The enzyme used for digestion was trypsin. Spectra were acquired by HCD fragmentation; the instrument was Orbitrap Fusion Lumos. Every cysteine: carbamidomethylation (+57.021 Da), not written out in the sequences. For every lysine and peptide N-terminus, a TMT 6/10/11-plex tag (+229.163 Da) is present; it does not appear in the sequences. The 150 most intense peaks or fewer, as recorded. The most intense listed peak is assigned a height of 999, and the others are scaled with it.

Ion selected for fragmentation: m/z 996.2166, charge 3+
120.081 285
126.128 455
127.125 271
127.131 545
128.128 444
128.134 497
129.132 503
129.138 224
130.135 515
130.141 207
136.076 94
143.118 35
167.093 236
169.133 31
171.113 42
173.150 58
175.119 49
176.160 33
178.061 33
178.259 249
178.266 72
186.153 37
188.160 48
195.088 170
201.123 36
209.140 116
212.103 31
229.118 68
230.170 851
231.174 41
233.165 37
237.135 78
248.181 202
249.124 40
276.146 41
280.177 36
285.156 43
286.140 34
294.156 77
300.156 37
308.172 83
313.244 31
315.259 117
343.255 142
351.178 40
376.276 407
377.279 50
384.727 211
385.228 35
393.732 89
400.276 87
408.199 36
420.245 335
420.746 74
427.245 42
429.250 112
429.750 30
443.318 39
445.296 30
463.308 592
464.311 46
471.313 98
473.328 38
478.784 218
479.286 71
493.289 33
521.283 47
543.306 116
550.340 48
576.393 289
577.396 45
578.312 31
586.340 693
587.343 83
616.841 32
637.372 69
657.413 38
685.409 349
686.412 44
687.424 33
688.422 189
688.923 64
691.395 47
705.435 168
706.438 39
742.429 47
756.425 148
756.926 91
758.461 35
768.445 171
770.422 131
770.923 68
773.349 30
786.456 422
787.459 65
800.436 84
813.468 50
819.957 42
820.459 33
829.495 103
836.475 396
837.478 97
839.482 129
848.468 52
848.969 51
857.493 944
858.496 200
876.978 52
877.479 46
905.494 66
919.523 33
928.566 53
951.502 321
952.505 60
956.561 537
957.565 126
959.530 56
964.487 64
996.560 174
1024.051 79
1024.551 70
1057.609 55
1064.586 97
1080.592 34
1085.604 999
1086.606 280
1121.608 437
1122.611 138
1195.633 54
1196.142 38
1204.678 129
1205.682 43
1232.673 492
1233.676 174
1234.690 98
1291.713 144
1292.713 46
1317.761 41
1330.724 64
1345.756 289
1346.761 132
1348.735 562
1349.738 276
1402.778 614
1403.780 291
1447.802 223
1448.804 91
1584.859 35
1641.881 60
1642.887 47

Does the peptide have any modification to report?
No reportable modification.

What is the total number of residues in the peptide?
Its length is 25 residues.

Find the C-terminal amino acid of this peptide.
Lysine (K).

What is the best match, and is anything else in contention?
* LGADVTAVEFLGHVGGIGIDMEISK: high

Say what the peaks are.
imm F (120.081) | reporter (126.128) | reporter (127.125) | reporter (127.131) | reporter (128.128) | reporter (128.134) | reporter (129.132) | reporter (129.138) | reporter (130.135) | reporter (130.141) | internal AV-28 (143.118) | internal GH-28 (167.093) | internal AV (171.113) | internal GH (195.088) | internal VT (201.123) | internal HV-28 (209.140) | internal VE (229.118) | cleaved tag (230.170) | cleaved tag isotope (231.174) | internal HV (237.135) | internal GGIG (285.156) | internal ADV (286.140) | internal GHV (294.156) | internal AVE (300.156) | internal LGH (308.172) | a_1 (315.259) | b_1 (343.255) | internal GHVG (351.178) | y_1 (376.276) | y_1 isotope (377.279) | b_2 (400.276) | a_3 (443.318) | y_2-18 (445.296) | y_2 (463.308) | y_2 isotope (464.311) | b_3 (471.313) | y_3 (576.393) | y_3 isotope (577.396) | b_4 (586.340) | b_4 isotope (587.343) | a_5 (657.413) | b_5 (685.409) | b_5 isotope (686.412) | y_4-18 (687.424) | y_4 (705.435) | y_4 isotope (706.438) | a_6 (758.461) | b_6-18 (768.445) | b_13^2 (770.422) | b_13^2 isotope (770.923) | b_6 (786.456) | b_6 isotope (787.459) | b_14^2 (819.957) | b_14^2 isotope (820.459) | a_7 (829.495) | y_5 (836.475) | y_5 isotope (837.478) | b_7-18 (839.482) | b_15^2 (848.468) | b_15^2 isotope (848.969) | b_7 (857.493) | b_7 isotope (858.496) | b_16^2 (876.978) | b_16^2 isotope (877.479) | a_8 (928.566) | y_6 (951.502) | y_6 isotope (952.505) | b_8 (956.561) | b_8 isotope (957.565) | a_9 (1057.609) | y_7 (1064.586) | b_9 (1085.604) | b_9 isotope (1086.606) | y_8 (1121.608) | y_8 isotope (1122.611) | a_10 (1204.678) | a_10 isotope (1205.682) | b_10 (1232.673) | b_10 isotope (1233.676) | y_10 (1291.713) | y_10 isotope (1292.713) | a_11 (1317.761) | y_11-18 (1330.724) | b_11 (1345.756) | b_11 isotope (1346.761) | y_11 (1348.735) | y_11 isotope (1349.738) | b_12 (1402.778) | b_12 isotope (1403.780) | y_12 (1447.802) | y_12 isotope (1448.804) | y_13 (1584.859) | y_14 (1641.881) | y_14 isotope (1642.887)

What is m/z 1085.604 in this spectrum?
m/z 1085.604: b_9, the first 9 residues (LGADVTAVE), charge 1+.

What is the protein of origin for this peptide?
Dihydrolipoyl dehydrogenase, mitochondrial (DLD, Q8CIZ7), residues 235 to 259; it is shared, with other genes numbering 1.

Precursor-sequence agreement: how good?
theoretical_mz=996.2156; error=+1.0 ppm.